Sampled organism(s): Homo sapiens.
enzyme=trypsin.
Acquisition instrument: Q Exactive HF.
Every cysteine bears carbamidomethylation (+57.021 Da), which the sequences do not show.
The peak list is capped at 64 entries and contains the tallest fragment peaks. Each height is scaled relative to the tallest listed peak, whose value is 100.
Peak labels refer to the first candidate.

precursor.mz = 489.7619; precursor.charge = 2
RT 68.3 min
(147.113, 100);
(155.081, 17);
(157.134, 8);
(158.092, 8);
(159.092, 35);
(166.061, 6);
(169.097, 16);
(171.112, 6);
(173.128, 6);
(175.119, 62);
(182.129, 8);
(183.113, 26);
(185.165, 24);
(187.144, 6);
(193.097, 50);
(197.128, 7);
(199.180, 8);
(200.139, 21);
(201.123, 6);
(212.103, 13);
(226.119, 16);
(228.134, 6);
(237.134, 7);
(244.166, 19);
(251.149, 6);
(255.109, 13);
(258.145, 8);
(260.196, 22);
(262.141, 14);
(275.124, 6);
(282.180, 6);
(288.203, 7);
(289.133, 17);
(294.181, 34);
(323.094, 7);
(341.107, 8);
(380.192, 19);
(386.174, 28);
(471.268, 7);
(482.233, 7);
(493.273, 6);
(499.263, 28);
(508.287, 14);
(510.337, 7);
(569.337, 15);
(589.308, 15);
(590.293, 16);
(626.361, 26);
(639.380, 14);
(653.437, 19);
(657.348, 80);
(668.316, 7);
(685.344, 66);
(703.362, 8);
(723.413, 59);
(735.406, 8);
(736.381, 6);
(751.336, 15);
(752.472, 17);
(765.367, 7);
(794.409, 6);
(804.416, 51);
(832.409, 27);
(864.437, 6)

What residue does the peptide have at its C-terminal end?
Lysine, written K.

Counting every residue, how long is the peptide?
7 residues.

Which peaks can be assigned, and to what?
m/z 147.113: y1
m/z 159.092: imm W
m/z 294.181: y2
m/z 386.174: b3
m/z 471.268: a4
m/z 482.233: b4-NH3
m/z 499.263: b4
m/z 657.348: a5
m/z 668.316: b5-NH3
m/z 685.344: b5
m/z 804.416: a6
m/z 832.409: b6

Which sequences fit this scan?
NDRLWFK, 0.85; another sequence or form, 0.15